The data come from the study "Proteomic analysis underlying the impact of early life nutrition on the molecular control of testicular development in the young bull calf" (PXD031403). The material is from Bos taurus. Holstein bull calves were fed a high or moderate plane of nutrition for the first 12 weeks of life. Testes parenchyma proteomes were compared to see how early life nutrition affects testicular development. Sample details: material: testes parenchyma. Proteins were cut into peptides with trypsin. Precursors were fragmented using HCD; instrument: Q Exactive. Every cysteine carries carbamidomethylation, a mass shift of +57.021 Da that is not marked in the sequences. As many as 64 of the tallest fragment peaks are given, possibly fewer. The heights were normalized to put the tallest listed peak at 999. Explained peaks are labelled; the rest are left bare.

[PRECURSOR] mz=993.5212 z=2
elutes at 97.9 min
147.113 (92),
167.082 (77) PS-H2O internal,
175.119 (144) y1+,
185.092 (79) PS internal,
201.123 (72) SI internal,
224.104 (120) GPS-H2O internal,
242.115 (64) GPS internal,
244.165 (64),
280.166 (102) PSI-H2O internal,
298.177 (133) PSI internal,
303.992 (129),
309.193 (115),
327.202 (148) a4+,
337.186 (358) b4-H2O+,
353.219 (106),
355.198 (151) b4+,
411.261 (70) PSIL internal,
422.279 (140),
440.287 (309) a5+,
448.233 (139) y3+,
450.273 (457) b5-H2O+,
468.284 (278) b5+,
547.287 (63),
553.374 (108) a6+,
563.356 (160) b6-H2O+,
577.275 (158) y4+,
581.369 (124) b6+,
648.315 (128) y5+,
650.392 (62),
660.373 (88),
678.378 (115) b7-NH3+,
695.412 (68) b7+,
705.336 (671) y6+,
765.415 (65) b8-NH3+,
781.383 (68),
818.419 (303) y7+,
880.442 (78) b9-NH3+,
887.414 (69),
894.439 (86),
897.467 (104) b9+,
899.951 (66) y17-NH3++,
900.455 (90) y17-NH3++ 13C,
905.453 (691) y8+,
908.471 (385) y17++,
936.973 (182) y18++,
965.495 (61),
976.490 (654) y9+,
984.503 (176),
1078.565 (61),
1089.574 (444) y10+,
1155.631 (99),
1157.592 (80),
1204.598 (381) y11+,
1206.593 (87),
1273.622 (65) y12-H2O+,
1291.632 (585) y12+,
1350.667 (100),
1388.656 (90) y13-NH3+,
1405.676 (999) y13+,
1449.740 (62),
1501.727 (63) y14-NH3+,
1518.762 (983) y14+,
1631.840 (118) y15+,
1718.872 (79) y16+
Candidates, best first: {"IGPSILNSDLASLGAECLR": "99%"}
Mods: only the fixed ones | Formula: C84H144N24O29S | Precursor error: +1.3 ppm | Protein match: Ribulose-phosphate 3-epimerase (RPE, A0AAA9RRX3) | Location: 7-25 | Precursor neutral mass: 1985.028 Da